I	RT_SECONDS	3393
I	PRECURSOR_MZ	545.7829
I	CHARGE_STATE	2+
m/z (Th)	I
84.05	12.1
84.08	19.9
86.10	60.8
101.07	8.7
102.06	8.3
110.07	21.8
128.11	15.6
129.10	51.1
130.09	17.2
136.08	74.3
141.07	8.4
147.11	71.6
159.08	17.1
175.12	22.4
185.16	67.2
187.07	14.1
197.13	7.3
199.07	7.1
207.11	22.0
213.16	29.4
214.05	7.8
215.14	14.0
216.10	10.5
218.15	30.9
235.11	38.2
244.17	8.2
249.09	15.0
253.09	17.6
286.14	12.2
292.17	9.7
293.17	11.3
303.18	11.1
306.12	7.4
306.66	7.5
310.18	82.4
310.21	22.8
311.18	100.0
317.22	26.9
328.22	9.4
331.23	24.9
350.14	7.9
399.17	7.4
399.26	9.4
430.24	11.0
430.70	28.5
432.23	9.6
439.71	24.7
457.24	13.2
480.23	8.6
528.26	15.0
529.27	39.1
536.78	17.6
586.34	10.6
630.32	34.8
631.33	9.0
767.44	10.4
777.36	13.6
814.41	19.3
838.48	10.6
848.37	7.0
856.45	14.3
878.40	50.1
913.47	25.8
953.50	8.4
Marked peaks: 175.12 y_1; 303.18 y_2; 529.27 y_4; 630.32 y_5; 777.36 y_6; 878.40 y_7; 439.71 y_7(2+); 213.16 b_2; 306.66 y_5-18(2+); 814.41 y_7-64; 430.70 y_7-18(2+); 913.47 y_8-64; 480.23 y_8-18(2+); 185.16 a_2; 536.78 p-18(2+); 350.14 TM[+15.9949]T internal; 84.05 immonium E-18; 86.10 immonium L/I; 101.07 immonium Q; 102.06 immonium E
Potential peptides:
* LVTM[+15.9949]TPEQR, 99%
Precursor mass error: +2.2 ppm; Explained intensity: 35%; Order not shown by the fragments: L1-V2, P6-E7

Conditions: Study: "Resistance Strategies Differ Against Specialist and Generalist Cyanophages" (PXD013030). Sample details: organism: Synechococcus; treatment: cyanophage infection. For digestion, trypsin was used. Spectra were recorded on Q Exactive using HCD fragmentation.